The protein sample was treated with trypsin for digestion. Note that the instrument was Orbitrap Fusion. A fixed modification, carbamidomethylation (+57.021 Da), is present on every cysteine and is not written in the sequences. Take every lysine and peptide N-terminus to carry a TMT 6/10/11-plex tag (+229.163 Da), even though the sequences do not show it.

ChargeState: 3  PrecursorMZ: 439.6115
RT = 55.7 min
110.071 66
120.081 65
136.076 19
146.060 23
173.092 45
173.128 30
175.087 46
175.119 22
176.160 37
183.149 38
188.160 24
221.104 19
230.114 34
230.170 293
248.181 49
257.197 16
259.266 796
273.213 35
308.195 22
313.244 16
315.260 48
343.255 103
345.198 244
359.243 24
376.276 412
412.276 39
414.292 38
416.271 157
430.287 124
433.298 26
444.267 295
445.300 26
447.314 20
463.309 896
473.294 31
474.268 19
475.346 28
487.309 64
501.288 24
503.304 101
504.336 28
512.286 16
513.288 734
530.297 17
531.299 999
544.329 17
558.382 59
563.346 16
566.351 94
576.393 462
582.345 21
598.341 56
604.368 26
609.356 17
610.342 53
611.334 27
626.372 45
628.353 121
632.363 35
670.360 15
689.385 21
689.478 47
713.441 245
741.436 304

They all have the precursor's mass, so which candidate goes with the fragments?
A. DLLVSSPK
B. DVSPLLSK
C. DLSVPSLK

Candidate B, DVSPLLSK. Per candidate, the matched b and y ions number 2 for A, 9 for B and 4 for C.

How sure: 0.99
Identified fragments: 376.276 = y(1) +K; 463.309 = y(2) +S; 576.393 = y(3) +L; 689.478 = y(4) +L; 345.198 = b(1) +D; 444.267 = b(2) +V; 531.299 = b(3) +S; 628.353 = b(4) +P; 741.436 = b(5) +L; 445.300 = y(2)-18; 558.382 = y(3)-18; 513.288 = b(3)-18; 610.342 = b(4)-18; 416.271 = a(2); 503.304 = a(3); 713.441 = a(5); 230.170 = cleaved tag